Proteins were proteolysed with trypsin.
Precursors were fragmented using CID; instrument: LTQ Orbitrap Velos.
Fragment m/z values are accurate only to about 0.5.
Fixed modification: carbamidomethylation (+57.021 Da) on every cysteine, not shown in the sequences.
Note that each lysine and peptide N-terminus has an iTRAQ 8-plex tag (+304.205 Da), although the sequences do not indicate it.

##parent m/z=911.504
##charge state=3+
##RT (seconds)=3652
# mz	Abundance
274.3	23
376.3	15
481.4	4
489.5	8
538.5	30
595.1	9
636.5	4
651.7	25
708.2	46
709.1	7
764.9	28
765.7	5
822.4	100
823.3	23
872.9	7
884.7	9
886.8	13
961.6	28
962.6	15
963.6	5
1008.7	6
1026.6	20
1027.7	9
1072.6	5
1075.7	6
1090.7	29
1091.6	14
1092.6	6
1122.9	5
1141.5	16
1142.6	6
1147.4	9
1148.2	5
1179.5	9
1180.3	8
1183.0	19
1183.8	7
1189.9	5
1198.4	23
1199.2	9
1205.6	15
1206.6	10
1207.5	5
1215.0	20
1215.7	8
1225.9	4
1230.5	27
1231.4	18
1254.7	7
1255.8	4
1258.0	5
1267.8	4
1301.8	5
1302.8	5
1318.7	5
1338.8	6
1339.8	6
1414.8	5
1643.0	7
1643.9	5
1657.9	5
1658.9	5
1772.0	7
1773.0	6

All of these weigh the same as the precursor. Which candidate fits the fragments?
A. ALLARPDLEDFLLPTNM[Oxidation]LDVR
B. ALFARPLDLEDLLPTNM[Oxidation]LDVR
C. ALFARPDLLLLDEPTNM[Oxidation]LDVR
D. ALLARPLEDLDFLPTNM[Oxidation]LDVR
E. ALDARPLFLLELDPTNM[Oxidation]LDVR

Answer: C
Ion matches (b and y): 11 for A, 17 for B, 25 for C, 11 for D and 18 for E.

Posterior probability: 99%
What each peak is: 274.3 is y(2), 376.3 is b(1), 489.5 is b(2), 538.5 is b(7)++, 595.1 is b(8)++, 636.5 is b(3), 651.7 is b(9)++, 708.2 is b(10)++, 764.9 is b(11)++, 822.4 is b(12)++, 886.8 is b(13)++, 961.6 is y(8), 962.6 is y(8) iso1, 1072.6 is y(9)-H2O, 1075.7 is b(7), 1090.7 is y(9), 1091.6 is y(9) iso1, 1122.9 is y(19)++, 1179.5 is y(20)++, 1205.6 is y(10), 1206.6 is y(10) iso1, 1230.5 is b(19)++, 1301.8 is b(9), 1302.8 is b(9) iso1, 1318.7 is y(11), 1643.0 is b(12), 1643.9 is b(12) iso1, 1657.9 is y(14), 1658.9 is y(14) iso1, 1772.0 is b(13)